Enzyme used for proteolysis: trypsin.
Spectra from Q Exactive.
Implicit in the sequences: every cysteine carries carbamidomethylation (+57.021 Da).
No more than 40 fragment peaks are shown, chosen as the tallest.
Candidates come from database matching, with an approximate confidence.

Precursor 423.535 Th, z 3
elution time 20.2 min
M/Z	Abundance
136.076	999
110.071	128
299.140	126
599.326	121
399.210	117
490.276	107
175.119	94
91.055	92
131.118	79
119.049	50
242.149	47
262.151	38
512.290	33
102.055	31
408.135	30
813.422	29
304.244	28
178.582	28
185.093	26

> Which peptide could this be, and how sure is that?
YYEDVSIHSR
Confidence: 99%

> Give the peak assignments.
102.06 imm(E), 110.07 imm(H), 136.08 imm(Y), 175.12 y1, 262.15 y2, 299.14 a2, 399.21 y3, 512.29 y4, 599.33 y5, 813.42 y7

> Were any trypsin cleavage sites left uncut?
None present.

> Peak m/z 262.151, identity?
Assignment for m/z 262.151: y2, i.e. the last 2 residues (SR), charge 1+.